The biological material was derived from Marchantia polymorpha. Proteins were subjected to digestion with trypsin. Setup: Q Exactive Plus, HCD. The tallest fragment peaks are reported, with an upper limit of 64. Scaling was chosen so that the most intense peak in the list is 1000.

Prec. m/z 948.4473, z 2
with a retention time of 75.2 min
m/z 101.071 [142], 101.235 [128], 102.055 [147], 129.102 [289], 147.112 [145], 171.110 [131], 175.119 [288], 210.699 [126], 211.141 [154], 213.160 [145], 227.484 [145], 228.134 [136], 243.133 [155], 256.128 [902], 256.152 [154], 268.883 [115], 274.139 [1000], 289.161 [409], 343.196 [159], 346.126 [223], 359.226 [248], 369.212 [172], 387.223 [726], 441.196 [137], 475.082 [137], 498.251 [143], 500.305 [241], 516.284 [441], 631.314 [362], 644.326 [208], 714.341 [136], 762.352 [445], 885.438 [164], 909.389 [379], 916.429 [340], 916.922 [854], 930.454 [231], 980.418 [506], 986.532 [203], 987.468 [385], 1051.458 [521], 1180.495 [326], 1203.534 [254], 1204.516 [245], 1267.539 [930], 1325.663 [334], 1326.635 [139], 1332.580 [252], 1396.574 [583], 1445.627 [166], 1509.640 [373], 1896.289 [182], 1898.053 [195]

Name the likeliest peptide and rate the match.
  SSVILESEAAM[+15.9949]MDQVNR (fairly high)

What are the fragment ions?
101.07 -> Q immonium, 102.06 -> E immonium, 175.12 -> y1, 213.16 -> int. VI, 228.13 -> int. QV, 243.13 -> int. LE, 256.13 -> b3-H2O, 274.14 -> b3, 289.16 -> y2, 346.13 -> int. ESE, 359.23 -> a4, 369.21 -> b4-H2O, 387.22 -> b4, 500.31 -> b5, 516.28 -> y4, 631.31 -> y5, 762.35 -> y6, 909.39 -> y7, 916.43 -> y8-CH4SO, 980.42 -> y8, 987.47 -> y9-CH4SO, 1051.46 -> y9, 1180.50 -> y10, 1203.53 -> y11-CH4SO, 1267.54 -> y11, 1332.58 -> y12-CH4SO, 1396.57 -> y12, 1509.64 -> y13

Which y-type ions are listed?
y1, y2, y4, y5, y6, y7, y8, y9, y10, y11, y12 and y13.

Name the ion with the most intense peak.
m/z 274.139 is identified as b3, representing the first 3 residues (SSV), charge 1+.